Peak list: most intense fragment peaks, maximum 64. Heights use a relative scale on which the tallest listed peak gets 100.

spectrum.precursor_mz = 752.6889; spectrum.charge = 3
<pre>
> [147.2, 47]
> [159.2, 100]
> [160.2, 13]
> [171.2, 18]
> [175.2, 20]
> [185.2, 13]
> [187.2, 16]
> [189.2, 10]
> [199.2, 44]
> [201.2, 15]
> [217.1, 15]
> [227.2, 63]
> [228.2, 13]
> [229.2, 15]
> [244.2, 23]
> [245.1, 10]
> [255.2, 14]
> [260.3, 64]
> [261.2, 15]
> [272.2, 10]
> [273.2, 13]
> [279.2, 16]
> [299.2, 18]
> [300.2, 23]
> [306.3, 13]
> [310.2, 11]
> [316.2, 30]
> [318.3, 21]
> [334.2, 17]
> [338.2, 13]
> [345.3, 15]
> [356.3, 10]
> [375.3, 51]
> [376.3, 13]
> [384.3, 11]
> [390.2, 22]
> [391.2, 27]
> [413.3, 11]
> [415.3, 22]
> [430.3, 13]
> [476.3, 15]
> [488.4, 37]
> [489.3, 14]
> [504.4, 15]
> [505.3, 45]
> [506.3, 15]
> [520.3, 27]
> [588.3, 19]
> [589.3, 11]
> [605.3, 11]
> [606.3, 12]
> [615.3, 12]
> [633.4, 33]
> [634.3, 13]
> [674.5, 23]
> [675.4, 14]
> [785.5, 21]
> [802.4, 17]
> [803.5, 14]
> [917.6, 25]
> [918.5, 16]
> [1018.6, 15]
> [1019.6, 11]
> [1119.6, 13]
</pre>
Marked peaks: {"y1": 147.2, "immonium W": 159.2, "b2": 171.2, "y2": 260.3, "b3": 318.3, "y3": 375.3, "y3 M+1": 376.3, "a4": 476.3, "y4": 488.4, "y4 M+1": 489.3, "b4": 504.4, "a5": 605.3, "b5-H2O": 615.3, "b5": 633.4, "b5 M+1": 634.3, "y5": 674.5, "y6-NH3": 785.5, "y6": 802.4, "y7": 917.6, "y7 M+1": 918.5, "y8": 1018.6, "y8 M+1": 1019.6, "y9": 1119.6}
Peptide: IGFWEPEYDTTDQWLDIK
Certainty: 0.99
Elemental formula: C106H146N22O33
Monoisotopic mass: 2255.0423 Da
Bond coverage: 13 of 17
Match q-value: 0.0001
From protein: Hemocytin isoform X1 (LOC411597, A0A7M7GRN2)
Position in protein: 2022-2039
Residues the ladder does not order: I1-G2, P6-D9

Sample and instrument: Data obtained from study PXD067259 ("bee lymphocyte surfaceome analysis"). Sample species: Apis mellifera. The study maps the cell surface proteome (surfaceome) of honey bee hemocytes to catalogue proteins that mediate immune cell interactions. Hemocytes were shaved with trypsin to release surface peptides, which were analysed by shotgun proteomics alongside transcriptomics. Sample conditions: material: hemocytes; extract: cell-surface tryptic shaving peptides. Protease for the digest: trypsin. MS instrument: Orbitrap Exploris 240 | fragmentation: HCD. Fragment masses are of low resolution, good to about 0.5 m/z.